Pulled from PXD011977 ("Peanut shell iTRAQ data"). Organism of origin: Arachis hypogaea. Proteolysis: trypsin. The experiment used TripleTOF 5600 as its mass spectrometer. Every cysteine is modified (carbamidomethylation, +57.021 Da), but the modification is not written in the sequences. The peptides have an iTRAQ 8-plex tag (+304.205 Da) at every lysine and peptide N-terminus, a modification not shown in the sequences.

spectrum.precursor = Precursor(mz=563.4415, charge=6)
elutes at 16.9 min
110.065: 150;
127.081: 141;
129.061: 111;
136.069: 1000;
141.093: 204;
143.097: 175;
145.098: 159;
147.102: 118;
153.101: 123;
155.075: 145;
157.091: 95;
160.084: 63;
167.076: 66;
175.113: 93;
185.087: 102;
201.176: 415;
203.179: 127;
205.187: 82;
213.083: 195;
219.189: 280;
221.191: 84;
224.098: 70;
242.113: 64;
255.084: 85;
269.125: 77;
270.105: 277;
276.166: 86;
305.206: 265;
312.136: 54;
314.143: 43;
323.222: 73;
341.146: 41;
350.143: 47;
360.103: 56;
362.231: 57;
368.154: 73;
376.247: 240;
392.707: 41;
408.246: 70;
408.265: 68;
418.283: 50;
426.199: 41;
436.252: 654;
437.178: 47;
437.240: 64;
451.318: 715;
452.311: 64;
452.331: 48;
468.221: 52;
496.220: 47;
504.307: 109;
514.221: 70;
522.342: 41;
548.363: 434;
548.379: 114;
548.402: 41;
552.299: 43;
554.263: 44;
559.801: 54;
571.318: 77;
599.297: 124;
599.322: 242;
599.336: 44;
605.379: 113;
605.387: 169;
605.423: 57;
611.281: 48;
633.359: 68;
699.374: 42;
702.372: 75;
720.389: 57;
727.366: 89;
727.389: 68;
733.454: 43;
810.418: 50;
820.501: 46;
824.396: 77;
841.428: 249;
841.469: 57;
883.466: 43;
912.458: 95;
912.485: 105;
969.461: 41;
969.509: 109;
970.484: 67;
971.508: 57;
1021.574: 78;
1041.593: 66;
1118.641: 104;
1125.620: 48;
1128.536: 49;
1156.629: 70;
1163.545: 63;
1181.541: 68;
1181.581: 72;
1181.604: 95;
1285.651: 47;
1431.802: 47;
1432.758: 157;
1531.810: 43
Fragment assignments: 451.32 -> y1 +K | 548.36 -> y2 +P | 605.39 -> y3 +G | 733.45 -> y5 +GA | 1021.57 -> y9 | 559.80 -> y10^2 +P | 436.25 -> b1 +M | 599.32 -> b2 +Y | 727.37 -> b3 +Q | 841.43 -> b5 +GG | 912.46 -> b6 +A | 969.46 -> b7 +G | 1181.54 -> b9 +PD | 824.40 -> b5-17 | 1163.55 -> b9-18 | 408.27 -> a1 | 571.32 -> a2 | 699.37 -> a3 | 242.11 -> PSG internal | 270.11 -> GPD internal | 314.14 -> QGGA internal | 341.15 -> AGPD internal | 360.10 -> EDD internal | 426.20 -> PDVGG internal
Leading candidate: MYQGGAGPDVGGAGAAEDDYAPSGGSGAGPK
ID confidence: 90%
Intensity explained: 32%; Cleavages seen: 13 of 30; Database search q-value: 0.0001; Protein match: Heat shock cognate 70 kDa protein (Ahy_B06g081994, A0A444YMG7); Residues: 569-599; Species: Arachis hypogaea; Order taken from the database: P8-D9, V10-A21, S23-S26, G27-A28